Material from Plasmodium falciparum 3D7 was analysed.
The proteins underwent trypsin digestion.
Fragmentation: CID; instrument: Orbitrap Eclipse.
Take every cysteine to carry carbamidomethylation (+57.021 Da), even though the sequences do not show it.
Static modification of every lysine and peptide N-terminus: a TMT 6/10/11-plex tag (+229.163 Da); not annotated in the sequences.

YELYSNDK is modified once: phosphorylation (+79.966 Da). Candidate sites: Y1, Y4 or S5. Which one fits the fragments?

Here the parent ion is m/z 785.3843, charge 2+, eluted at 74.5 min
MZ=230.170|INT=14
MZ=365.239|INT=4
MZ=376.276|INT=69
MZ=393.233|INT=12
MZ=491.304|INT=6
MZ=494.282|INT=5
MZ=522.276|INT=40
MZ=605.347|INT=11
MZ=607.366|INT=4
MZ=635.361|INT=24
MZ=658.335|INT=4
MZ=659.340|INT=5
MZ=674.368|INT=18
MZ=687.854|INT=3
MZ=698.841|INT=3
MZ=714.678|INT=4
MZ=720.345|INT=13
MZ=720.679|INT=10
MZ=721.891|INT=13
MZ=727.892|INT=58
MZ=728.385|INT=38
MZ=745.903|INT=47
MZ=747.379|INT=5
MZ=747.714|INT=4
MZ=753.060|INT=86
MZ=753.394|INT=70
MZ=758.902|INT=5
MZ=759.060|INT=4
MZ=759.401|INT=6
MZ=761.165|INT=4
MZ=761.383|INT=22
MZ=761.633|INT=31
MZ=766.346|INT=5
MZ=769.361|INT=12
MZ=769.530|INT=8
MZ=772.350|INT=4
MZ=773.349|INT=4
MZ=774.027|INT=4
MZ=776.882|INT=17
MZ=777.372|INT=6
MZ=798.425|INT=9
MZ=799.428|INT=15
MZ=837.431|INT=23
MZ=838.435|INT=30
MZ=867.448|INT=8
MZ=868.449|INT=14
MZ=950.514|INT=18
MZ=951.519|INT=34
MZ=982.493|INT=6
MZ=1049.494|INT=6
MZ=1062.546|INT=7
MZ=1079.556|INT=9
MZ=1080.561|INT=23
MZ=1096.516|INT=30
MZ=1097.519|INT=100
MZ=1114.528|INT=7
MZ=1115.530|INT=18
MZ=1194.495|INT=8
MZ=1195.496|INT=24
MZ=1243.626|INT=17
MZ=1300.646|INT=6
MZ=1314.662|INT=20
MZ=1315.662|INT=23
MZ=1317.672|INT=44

Putting the modification on S5 matches y4 at 772.350 and b4 at 798.425; putting it on Y4 does not. Supporting ion data: b1 at 393.233, b2 at 522.276 and b3 at 635.361. Fit: S5, not Y1. Modification site S5, peptide YELYS[Phospho]NDK.

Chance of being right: 99%
Labelled peaks: 230.170 intact tag | 365.239 a1 | 376.276 y1 | 393.233 b1 | 491.304 y2 | 494.282 a2 | 522.276 b2 | 605.347 y3 | 607.366 a3 | 635.361 b3 | 674.368 y4-H3PO4 | 772.350 y4 | 798.425 b4 | 837.431 y5-H3PO4 | 867.448 b5-H3PO4 | 950.514 y6-H3PO4 | 1079.556 y7-H3PO4 | 1096.516 b7-H3PO4 | 1194.495 b7